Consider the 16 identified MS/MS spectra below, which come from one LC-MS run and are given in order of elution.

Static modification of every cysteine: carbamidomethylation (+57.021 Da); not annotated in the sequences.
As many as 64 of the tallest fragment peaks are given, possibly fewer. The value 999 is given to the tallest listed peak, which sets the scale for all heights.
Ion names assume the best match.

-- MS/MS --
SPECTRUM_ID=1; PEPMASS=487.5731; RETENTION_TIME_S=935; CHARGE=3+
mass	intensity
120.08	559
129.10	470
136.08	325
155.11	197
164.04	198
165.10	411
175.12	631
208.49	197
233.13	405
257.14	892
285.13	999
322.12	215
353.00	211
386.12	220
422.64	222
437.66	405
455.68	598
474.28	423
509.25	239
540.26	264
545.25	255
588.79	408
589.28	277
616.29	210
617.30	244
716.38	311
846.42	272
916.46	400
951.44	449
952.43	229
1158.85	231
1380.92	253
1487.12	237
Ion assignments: 175.12: y1; 474.28: y4; 716.38: y6; 916.46: y8; 540.26: y9++; 588.79: y10++; 285.13: b2; 545.25: b4; 616.29: b5; 257.14: a2; 120.08: imm(F); 136.08: imm(Y)
Top hit: HFPYAENQGNKR, 0.99
Precursor mass error: +1.2 ppm
Intensity explained: 48%
Measured neutral mass: 1459.697 Da

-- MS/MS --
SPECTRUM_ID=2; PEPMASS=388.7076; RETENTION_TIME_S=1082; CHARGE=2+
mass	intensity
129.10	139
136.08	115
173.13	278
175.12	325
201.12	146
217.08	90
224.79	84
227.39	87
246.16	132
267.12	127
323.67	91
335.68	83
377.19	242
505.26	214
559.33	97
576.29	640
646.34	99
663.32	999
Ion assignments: 175.12: y1; 246.16: y2; 377.19: y3; 505.26: y4; 576.29: y5; 663.32: y6; 201.12: b2; 173.13: a2
Top hit: LSAQMAR, 0.99
Precursor mass error: -0.5 ppm
Intensity explained: 75%
Measured neutral mass: 775.401 Da

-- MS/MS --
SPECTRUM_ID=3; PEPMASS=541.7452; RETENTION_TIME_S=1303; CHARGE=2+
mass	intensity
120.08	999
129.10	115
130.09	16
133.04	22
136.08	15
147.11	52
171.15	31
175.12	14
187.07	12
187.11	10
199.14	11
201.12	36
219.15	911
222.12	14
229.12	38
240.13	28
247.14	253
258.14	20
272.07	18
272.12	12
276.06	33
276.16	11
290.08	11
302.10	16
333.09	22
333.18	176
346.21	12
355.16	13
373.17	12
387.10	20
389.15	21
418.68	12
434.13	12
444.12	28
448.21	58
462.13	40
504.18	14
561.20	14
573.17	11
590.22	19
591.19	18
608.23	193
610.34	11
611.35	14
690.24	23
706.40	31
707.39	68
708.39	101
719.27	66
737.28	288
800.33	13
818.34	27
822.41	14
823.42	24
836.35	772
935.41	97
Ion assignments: 147.11: y1; 276.16: y2; 333.18: y3; 448.21: y4; 608.23: y5; 737.28: y6; 836.35: y7; 418.68: y7++; 935.41: y8; 247.14: b2; 346.21: b3; 129.10: y1-H2O; 130.09: y1-NH3; 258.14: y2-H2O; 590.22: y5-H2O; 719.27: y6-H2O; 818.34: y7-H2O; 219.15: a2; 171.15: internal VV-CO; 187.07: internal GE; 199.14: internal VV; 201.12: internal VE-CO; 229.12: internal VE; 272.07: internal EC-H2O; 276.06: internal CD; 290.08: internal EC; 302.10: internal DGE; 333.09: internal CDG; 389.15: internal VEC; 462.13: internal ECDG; 504.18: internal VECD; 120.08: imm(F); 133.04: imm(C(cam))
Top hit: FVVECDGEK, 0.99
Precursor mass error: +0.8 ppm
Intensity explained: 89%
Measured neutral mass: 1081.476 Da

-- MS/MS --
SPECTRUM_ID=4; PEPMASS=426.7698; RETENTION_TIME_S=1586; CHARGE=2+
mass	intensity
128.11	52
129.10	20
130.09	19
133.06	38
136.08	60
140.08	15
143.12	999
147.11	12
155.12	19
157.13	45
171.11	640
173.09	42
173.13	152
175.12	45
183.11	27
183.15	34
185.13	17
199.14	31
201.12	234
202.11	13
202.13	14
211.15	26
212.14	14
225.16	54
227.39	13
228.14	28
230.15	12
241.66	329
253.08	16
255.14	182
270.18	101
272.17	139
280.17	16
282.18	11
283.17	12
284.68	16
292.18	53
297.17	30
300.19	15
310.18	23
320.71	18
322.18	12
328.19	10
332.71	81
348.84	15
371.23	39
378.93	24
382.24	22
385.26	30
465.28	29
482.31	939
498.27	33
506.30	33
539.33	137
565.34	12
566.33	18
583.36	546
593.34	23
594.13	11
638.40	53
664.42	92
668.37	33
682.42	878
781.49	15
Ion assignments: 175.12: y1; 272.17: y2; 385.26: y3; 482.31: y4; 241.66: y4++; 583.36: y5; 292.18: y5++; 682.42: y6; 781.49: y7; 171.11: b2; 270.18: b3; 371.23: b4; 255.14: y2-NH3; 465.28: y4-NH3; 566.33: y5-NH3; 283.17: y5-H2O++; 664.42: y6-H2O; 332.71: y6-H2O++; 382.24: y7-H2O++; 143.12: a2; 173.13: internal VT-CO; 183.11: internal VT-H2O; 183.15: internal PL-CO; 199.14: internal VV; 201.12: internal VT; 211.15: internal PL; 300.19: internal VVT; 202.13: internal VT isotope
Top hit: AVVTPLPR, 0.99
Precursor mass error: +2.5 ppm
Intensity explained: 85%
Measured neutral mass: 851.525 Da

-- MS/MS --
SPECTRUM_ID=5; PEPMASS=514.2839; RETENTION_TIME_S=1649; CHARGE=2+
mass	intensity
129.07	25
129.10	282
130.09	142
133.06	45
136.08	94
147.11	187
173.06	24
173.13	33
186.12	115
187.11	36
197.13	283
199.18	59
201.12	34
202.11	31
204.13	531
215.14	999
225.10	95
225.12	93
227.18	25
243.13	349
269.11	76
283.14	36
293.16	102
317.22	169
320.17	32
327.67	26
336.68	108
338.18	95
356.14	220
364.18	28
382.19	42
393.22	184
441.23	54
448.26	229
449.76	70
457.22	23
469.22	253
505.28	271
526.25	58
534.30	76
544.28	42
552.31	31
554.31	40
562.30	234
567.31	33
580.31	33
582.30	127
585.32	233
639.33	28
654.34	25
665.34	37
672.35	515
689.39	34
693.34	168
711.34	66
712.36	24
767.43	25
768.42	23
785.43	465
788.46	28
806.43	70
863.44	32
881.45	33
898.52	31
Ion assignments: 147.11: y1; 204.13: y2; 317.22: y3; 448.26: y4; 585.32: y5; 293.16: y5++; 672.35: y6; 336.68: y6++; 785.43: y7; 393.22: y7++; 898.52: y8; 449.76: y8++; 243.13: b2; 580.31: b5; 711.34: b6; 881.45: b8; 441.23: b8++; 129.10: y1-H2O; 130.09: y1-NH3; 186.12: y2-H2O; 187.11: y2-NH3; 654.34: y6-H2O; 327.67: y6-H2O++; 767.43: y7-H2O; 225.12: b2-H2O; 562.30: b5-H2O; 693.34: b6-H2O; 806.43: b7-H2O; 863.44: b8-H2O; 215.14: a2; 552.31: a5; 505.28: prec-H2O++; 173.13: internal LS-CO; 199.18: internal LL-CO; 201.12: internal LS; 227.18: internal LL; 269.11: internal HM; 320.17: internal LSH-H2O; 338.18: internal LSH; 356.14: internal SHM; 382.19: internal HMI; 469.22: internal LSHM
Top hit: ELLSHMIGK, 0.99
Precursor mass error: +0.0 ppm
Intensity explained: 85%
Measured neutral mass: 1026.553 Da

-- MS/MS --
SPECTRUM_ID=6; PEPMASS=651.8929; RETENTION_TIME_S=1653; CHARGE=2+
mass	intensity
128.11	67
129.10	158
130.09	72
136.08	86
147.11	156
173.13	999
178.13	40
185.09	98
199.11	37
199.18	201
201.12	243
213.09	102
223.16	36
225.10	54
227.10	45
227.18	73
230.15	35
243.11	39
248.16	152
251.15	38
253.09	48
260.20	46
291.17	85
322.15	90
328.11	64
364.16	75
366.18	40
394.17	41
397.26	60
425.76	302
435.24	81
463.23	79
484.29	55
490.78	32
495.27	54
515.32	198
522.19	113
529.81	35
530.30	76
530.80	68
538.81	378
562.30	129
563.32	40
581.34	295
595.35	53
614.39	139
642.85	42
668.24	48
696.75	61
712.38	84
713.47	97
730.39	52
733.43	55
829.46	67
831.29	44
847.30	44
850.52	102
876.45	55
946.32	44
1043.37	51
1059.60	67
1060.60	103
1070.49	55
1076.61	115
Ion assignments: 147.11: y1; 248.16: y2; 515.32: y5; 614.39: y6; 850.52: y8; 425.76: y8++; 1076.61: y10; 538.81: y10++; 595.35: y11++; 227.18: b2; 129.10: y1-H2O; 130.09: y1-NH3; 230.15: y2-H2O; 529.81: y10-H2O++; 199.18: a2; 364.16: internal PEH; 366.18: internal EHV; 562.30: internal PEHVV
Top hit: ILPEHVVPAVTK, 0.99
Precursor mass error: +0.4 ppm
Intensity explained: 37%
Measured neutral mass: 1301.771 Da

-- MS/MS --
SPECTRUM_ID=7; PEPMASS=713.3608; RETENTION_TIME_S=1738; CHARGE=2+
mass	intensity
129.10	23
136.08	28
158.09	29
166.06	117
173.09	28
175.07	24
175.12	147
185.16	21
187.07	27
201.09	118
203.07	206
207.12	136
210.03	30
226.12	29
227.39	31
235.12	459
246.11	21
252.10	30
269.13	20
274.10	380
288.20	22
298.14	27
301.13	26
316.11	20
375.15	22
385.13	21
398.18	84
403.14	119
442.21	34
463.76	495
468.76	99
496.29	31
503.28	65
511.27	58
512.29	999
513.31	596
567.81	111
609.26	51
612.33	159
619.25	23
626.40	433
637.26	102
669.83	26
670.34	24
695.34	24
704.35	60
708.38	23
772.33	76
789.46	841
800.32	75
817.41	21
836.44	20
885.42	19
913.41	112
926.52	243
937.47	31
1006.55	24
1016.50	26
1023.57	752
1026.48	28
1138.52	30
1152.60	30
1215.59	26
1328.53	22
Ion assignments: 175.12: y1; 288.20: y2; 513.31: y4; 626.40: y5; 789.46: y6; 926.52: y7; 463.76: y7++; 1023.57: y8; 512.29: y8++; 612.33: y10++; 203.07: b2; 274.10: b3; 403.14: b4; 637.26: b6; 800.32: b7; 913.41: b8; 1138.52: b10; 158.09: y1-NH3; 496.29: y4-NH3; 1006.55: y8-NH3; 567.81: y9-H2O++; 385.13: b4-H2O; 619.25: b6-H2O; 175.07: a2; 246.11: a3; 375.15: a4; 609.26: a6; 772.33: a7; 885.42: a8; 704.35: prec-H2O++; 173.09: internal AE-CO; 187.07: internal DA; 201.09: internal AE; 207.12: internal PH-CO; 226.12: internal PQ; 235.12: internal PH; 298.14: internal AEP; 301.13: internal HY; 316.11: internal DAE; 398.18: internal PHY; 511.27: internal PHYL; 136.08: imm(Y)
Top hit: SDAEPHYLPQLR, 0.99
Precursor mass error: +1.6 ppm
Intensity explained: 90%
Measured neutral mass: 1424.707 Da

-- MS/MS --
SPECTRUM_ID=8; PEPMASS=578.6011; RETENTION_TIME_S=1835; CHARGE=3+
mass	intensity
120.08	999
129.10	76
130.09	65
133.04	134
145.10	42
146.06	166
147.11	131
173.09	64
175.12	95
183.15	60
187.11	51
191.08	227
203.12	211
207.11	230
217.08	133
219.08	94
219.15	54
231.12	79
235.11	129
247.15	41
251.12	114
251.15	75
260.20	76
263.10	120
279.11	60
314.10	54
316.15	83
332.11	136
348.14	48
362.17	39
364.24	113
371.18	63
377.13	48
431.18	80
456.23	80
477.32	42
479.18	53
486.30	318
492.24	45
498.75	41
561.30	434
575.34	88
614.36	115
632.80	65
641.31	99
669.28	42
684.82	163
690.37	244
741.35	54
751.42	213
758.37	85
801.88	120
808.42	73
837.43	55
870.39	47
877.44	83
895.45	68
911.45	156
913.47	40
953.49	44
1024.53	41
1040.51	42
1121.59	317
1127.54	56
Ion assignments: 175.12: y1; 486.30: y4; 614.36: y5; 751.42: y6; 911.45: y7; 456.23: y7++; 1024.53: y8; 1121.59: y9; 561.30: y9++; 641.31: y10++; 684.82: y11++; 758.37: y12++; 801.88: y13++; 219.08: b2; 632.80: y10-NH3++; 348.14: b3-H2O; 191.08: a2; 207.11: internal SF-CO; 235.11: internal SF; 371.18: internal CPL; 120.08: imm(F); 133.04: imm(C(cam))
Top hit: MSFSCPLCHQPLTR, 0.99
Precursor mass error: -1.9 ppm
Intensity explained: 56%
Measured neutral mass: 1732.781 Da
Probable second peptide in the scan: IIHLTDDSFDTDVLK [z=3] - 147.11: y1; 260.20: y2; 364.24: b3; 477.32: b4; 575.34: y5; 690.37: y6; 808.42: b7; 837.43: y7; 895.45: b8

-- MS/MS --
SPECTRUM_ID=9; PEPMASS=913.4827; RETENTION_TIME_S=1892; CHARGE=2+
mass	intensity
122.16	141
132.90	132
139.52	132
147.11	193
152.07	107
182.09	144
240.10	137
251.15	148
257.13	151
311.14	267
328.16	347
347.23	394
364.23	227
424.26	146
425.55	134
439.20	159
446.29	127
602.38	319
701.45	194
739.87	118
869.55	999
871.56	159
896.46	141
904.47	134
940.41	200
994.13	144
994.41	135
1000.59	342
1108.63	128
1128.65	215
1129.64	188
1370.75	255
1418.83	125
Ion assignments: 147.11: y1; 347.23: y3; 446.29: y4; 602.38: y6; 701.45: y7; 869.55: y9; 1000.59: y10; 1128.65: y11; 1370.75: y14; 328.16: b3; 182.09: b2-H2O; 311.14: b3-NH3; 439.20: b4-NH3; 940.41: b9-NH3; 904.47: prec-H2O++; 257.13: internal QQ; 424.26: internal PAVGV
Top hit: QAQQGGQQMPAVGVVTVK, 0.98
Precursor mass error: -0.4 ppm
Intensity explained: 67%
Measured neutral mass: 1824.951 Da

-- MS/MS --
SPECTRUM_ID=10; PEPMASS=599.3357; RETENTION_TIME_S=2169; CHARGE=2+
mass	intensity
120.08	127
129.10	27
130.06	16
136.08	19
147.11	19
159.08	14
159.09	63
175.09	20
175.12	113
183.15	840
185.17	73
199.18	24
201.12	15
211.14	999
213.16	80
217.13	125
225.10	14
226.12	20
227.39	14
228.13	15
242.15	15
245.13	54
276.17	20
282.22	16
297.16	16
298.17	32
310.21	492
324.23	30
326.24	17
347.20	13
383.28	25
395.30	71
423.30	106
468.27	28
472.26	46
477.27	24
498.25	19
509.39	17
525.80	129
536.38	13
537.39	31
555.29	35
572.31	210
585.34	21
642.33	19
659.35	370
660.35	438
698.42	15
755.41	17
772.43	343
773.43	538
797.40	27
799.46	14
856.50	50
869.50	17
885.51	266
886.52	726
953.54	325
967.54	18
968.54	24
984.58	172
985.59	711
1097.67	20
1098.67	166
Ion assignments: 175.12: y1; 472.26: y4; 585.34: y5; 698.42: y6; 799.46: y7; 856.50: y8; 953.54: y9; 477.27: y9++; 525.80: y10++; 245.13: b2; 468.27: y9-H2O++; 217.13: a2; 120.08: imm(F)
Top hit: FPPGTILPAER, 0.90
Precursor mass error: +1.2 ppm
Intensity explained: 13%
Measured neutral mass: 1196.657 Da

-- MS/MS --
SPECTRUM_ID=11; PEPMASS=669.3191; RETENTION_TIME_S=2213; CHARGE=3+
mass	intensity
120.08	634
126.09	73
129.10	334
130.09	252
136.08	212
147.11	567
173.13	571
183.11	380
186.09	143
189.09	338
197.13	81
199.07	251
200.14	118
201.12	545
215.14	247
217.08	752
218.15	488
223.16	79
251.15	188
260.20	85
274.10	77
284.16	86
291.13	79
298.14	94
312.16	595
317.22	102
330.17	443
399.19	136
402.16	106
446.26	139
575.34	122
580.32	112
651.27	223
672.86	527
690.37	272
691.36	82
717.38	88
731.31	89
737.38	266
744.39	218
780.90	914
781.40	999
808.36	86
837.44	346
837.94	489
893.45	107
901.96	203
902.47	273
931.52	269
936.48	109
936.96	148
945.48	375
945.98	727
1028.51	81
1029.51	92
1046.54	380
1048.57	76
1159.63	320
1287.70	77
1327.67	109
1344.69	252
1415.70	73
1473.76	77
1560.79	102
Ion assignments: 147.11: y1; 218.15: y2; 744.39: y7; 217.08: b2; 129.10: y1-H2O; 130.09: y1-NH3; 200.14: y2-H2O; 201.12: y2-NH3; 936.96: y18-H2O++; 199.07: b2-H2O; 298.14: b3-H2O; 189.09: a2; 136.08: imm(Y)
Top hit: DTVGNNIGVYDNPNDLSAK, 0.90
Precursor mass error: -1.7 ppm
Intensity explained: 26%
Measured neutral mass: 2004.935 Da
Probable second peptide in the scan: ISELSEGQIDTLRDEVAK [z=3] - 317.22: y3; 330.17: b3; 446.26: y4; 931.52: y8; 1046.54: y9; 1159.63: y10; 1473.76: y13; 1560.79: y14

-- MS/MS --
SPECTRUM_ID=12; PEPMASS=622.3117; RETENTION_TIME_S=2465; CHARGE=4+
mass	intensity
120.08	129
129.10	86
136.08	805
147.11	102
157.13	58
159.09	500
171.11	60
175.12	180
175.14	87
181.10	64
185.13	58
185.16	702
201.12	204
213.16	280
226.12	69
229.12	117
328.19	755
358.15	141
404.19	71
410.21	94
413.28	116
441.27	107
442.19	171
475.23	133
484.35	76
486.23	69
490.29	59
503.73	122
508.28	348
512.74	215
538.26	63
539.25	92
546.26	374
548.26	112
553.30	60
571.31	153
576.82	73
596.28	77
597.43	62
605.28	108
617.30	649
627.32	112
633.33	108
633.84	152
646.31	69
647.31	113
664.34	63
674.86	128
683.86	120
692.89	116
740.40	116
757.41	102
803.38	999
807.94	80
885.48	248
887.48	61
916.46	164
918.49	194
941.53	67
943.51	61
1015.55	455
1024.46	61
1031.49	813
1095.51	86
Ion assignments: 147.11: y1; 918.49: y8; 1015.55: y9; 508.28: y9++; 664.34: b6; 1024.46: b10; 512.74: b10++; 1095.51: b11; 548.26: b11++; 605.28: b12++; 129.10: y1-H2O; 647.31: b6-NH3; 503.73: b10-H2O++; 539.25: b11-H2O++; 596.28: b12-H2O++; 136.08: imm(Y)
Top hit: QLGHEVTGSDANVYPPMSTLLEK, 0.90
Precursor mass error: +0.7 ppm
Intensity explained: 25%
Measured neutral mass: 2485.218 Da
Probable second peptide in the scan: VIDIWAAANDR [z=2] - 175.12: y1; 213.16: b2; 328.19: b3; 404.19: y3; 441.27: b4; 546.26: y5; 617.30: y6; 803.38: y7; 916.46: y8; 1031.49: y9

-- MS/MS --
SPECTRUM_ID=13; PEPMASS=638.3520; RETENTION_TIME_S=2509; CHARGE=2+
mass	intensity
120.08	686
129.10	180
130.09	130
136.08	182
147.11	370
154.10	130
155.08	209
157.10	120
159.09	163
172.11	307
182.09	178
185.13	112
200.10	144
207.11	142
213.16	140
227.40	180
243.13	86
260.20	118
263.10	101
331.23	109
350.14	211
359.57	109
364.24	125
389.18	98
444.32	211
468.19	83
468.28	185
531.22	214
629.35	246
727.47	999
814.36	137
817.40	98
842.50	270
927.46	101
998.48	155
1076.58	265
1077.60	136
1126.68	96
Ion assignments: 147.11: y1; 260.20: y2; 331.23: y3; 444.32: y4; 727.47: y7; 364.24: y7++; 842.50: y8; 1076.58: y10; 200.10: b2; 129.10: y1-H2O; 130.09: y1-NH3; 182.09: b2-H2O; 531.22: b5-H2O; 814.36: b8-H2O; 927.46: b9-H2O; 998.48: b10-H2O; 172.11: a2; 629.35: prec-H2O++; 185.13: internal LA; 213.16: internal VL; 263.10: internal FD; 350.14: internal SFD; 468.28: internal PSVLA; 120.08: imm(F)
Top hit: QASFDPSVLAIK, 0.99
Precursor mass error: +1.9 ppm
Intensity explained: 76%
Measured neutral mass: 1274.689 Da

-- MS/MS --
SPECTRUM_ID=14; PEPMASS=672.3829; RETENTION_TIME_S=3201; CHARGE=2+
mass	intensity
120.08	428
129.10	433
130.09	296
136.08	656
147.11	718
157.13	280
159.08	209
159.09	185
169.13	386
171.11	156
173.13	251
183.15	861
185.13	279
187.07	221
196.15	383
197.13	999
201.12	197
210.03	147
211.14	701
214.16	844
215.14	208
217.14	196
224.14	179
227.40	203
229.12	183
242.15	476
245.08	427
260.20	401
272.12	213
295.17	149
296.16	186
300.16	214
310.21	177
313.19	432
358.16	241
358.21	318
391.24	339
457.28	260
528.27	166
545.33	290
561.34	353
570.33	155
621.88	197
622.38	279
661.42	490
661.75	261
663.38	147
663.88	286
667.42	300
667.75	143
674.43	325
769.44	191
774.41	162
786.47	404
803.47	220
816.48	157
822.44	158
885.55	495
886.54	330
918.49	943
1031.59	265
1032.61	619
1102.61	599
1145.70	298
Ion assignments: 147.11: y1; 260.20: y2; 391.24: y3; 561.34: y5; 674.43: y6; 803.47: y7; 918.49: y8; 1031.59: y9; 1102.61: y10; 242.15: b2; 313.19: b3; 129.10: y1-H2O; 130.09: y1-NH3; 224.14: b2-H2O; 295.17: b3-H2O; 296.16: b3-NH3; 822.44: b8-H2O; 214.16: a2; 663.38: prec-H2O++; 663.88: prec-NH3++; 300.16: internal AID; 358.16: internal IDE; 358.21: internal LML
Top hit: QLAIDEIGLMLK, 0.99
Precursor mass error: -1.3 ppm
Intensity explained: 39%
Measured neutral mass: 1342.751 Da
Probable second peptide in the scan: VPLFVQIGEVIK [z=2] - 197.13: b2; 310.21: b3; 457.28: b4; 545.33: y5; 1032.61: y9; 1145.70: y10

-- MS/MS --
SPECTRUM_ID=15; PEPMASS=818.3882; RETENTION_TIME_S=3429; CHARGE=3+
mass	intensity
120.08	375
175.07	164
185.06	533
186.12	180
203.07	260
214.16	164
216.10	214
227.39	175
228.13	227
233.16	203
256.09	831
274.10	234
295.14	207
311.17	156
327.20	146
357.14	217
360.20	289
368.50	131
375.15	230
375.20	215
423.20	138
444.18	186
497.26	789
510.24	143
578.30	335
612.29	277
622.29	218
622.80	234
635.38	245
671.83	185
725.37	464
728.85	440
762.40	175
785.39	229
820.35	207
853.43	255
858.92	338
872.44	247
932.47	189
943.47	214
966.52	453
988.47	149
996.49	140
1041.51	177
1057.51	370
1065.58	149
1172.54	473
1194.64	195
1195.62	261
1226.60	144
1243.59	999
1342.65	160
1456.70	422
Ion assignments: 360.20: y3; 497.26: y4; 612.29: y5; 725.37: y6; 872.44: y7; 943.47: y8; 1057.51: y9; 1172.54: y10; 1243.59: y11; 622.29: y11++; 1342.65: y12; 671.83: y12++; 1456.70: y13; 728.85: y13++; 785.39: y14++; 858.92: y15++; 932.47: y16++; 996.49: y17++; 203.07: b2; 274.10: b3; 375.15: b4; 185.06: b2-H2O; 256.09: b3-H2O; 357.14: b4-H2O; 444.18: b5-H2O; 175.07: a2; 216.10: internal SQ; 228.13: internal IN; 295.14: internal FF; 327.20: internal INV; 375.20: internal FIN; 423.20: internal LDHG; 510.24: internal SQFF; 120.08: imm(F); 622.80: y11++ isotope
Top hit: DSATSQFFINVADNAFLDHGQR, 0.99
Precursor mass error: +0.8 ppm
Intensity explained: 75%
Measured neutral mass: 2452.143 Da

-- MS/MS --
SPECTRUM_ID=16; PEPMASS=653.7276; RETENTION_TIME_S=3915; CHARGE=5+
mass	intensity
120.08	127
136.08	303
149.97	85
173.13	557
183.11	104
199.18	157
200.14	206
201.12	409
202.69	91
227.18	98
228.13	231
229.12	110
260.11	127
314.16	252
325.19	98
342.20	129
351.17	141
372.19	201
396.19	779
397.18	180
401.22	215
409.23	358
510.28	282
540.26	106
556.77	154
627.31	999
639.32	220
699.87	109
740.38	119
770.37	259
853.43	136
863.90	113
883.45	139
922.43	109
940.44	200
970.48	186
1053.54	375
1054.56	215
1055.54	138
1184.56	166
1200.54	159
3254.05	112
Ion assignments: 409.23: y3; 510.28: y4; 639.32: y5; 770.37: y6; 883.45: y7; 970.48: y8; 1200.54: y10; 863.90: y15++; 201.12: b2; 940.44: b9; 1053.54: b10; 1184.56: b11; 183.11: b2-H2O; 922.43: b9-H2O; 173.13: a2; 342.20: internal LDL
Top hit: SLIAGHMTEIMQLLNLDLADDSLMETPHR, 0.90
Precursor mass error: +0.8 ppm
Intensity explained: 41%
Measured neutral mass: 3263.602 Da

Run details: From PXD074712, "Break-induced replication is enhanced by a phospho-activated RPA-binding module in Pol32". Species in the dataset: Escherichia coli and Saccharomyces cerevisiae. Sample details: material: recombinant Trx-Pol32 RBM (aa 248-264) fusion protein expressed in E. coli; treatment: in vitro kinase reaction with TAP-tagged Cdc7. Protein cleavage by trypsin. Instrument: Orbitrap Exploris 480; fragmentation: HCD.